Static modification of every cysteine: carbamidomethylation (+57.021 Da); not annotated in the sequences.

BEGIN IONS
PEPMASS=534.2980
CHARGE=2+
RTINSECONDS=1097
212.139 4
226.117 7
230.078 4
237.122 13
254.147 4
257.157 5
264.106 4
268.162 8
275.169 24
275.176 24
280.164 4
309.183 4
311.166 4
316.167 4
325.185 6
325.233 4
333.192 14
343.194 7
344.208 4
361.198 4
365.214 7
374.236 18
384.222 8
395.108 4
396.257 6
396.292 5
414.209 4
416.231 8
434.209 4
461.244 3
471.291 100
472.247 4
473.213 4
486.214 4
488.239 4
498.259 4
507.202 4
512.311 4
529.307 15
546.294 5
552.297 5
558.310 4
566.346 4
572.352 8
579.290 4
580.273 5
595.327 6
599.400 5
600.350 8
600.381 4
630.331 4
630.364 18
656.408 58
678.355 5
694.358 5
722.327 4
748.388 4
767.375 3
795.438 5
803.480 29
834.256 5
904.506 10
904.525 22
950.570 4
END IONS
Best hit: YTFGKPVAGK
Est. probability: 99%
Modifications: none; Molecular formula: C51H78N12O13; Monoisotopic mass: 1066.5811 Da; Intensity explained: 52%; Order taken from the database: G4-K5, A8-G9
Fragment assignments: {"275.169": "y3", "374.236": "y4", "471.291": "y5", "656.408": "y7", "803.480": "y8", "904.525": "y9", "694.358": "b6", "461.244": "b9++", "579.290": "b5-H2O", "580.273": "b5-NH3", "237.122": "a2", "325.185": "int PVAG", "333.192": "int FGK", "396.257": "int KPVA"}

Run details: Proteolysis: trypsin. Analysis was carried out on timsTOF Pro.